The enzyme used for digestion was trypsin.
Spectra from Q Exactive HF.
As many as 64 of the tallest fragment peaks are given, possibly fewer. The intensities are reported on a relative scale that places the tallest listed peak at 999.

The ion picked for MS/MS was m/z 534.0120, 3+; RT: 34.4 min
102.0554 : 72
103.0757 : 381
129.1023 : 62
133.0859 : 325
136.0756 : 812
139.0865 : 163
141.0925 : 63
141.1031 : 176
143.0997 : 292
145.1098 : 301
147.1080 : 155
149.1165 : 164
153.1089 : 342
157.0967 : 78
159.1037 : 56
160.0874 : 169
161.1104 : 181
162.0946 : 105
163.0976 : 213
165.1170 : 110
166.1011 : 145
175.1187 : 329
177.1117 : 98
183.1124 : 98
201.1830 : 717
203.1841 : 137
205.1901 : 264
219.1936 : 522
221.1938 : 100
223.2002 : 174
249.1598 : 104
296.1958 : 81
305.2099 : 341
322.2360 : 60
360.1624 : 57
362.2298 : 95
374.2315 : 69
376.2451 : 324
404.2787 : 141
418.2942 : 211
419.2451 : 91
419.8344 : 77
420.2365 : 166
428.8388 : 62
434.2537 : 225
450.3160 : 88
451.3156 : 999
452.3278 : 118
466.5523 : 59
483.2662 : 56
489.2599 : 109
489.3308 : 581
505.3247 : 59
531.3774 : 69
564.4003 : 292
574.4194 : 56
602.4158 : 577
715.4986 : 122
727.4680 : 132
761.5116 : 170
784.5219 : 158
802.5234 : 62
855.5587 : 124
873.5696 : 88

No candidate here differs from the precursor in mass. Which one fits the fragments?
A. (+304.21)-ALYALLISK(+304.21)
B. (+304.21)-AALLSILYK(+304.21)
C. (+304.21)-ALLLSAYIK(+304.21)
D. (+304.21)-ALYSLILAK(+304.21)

Best fit: C
Per candidate, the matched b and y ions number 3 for A, 4 for B, 9 for C and 3 for D.

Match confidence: 0.99
Labelled peaks: 136.08 [imm(Y)], 305.21 [tag ion], 376.25 [b1], 451.32 [y1], 489.33 [b2], 564.40 [y2], 574.42 [a3], 602.42 [b3], 715.50 [b4], 727.47 [y3], 784.52 [b5-H2O], 802.52 [b5], 855.56 [b6-H2O], 873.57 [b6]